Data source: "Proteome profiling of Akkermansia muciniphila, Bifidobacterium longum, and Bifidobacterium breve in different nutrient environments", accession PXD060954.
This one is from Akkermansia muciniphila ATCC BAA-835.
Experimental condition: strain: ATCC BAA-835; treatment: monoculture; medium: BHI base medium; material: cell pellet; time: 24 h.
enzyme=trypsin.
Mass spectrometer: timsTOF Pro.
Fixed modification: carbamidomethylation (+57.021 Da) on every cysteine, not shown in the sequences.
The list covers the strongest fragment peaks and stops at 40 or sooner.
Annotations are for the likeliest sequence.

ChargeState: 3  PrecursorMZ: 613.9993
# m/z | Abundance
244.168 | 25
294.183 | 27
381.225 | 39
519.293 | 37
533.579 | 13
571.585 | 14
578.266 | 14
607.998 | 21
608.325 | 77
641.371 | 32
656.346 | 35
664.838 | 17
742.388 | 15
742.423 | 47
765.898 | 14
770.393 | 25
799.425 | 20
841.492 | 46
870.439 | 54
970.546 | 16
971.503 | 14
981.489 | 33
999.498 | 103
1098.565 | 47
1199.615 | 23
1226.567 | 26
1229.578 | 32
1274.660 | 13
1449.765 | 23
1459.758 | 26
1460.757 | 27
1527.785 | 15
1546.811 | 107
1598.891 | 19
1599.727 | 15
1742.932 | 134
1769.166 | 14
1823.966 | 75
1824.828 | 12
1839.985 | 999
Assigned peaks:
244.168	y2
294.183	b3
381.225	y3
519.293	b6
578.266	internal-PGAHNT
607.998	prec-H2O^3
608.325	prec-NH3^3
641.371	y5
656.346	b7
664.838	b13-H2O^2
742.423	y6
770.393	b8
841.492	y7
971.503	a10
981.489	b10-H2O
999.498	b10
1098.565	b11
1199.615	b12
1449.765	y13
1459.758	b14
1460.757	b14 iso1
1546.811	y14
1742.932	y16
1839.985	prec
Best match: PPVPGAHNTQVTFLHPK
Confidence: confident, 99%
Alternatives: none found
Mods: none
Chemical formula: C85H130N24O22
Calculated monoisotopic mass: 1838.9792 Da
Mass error: -1.7 ppm
Organism: Akkermansia muciniphila
Cleavage: one end was not made by the enzyme
Stretches of unproven order: P2-V3, G5-A6, T9-Q10, F13-L14, P16-K17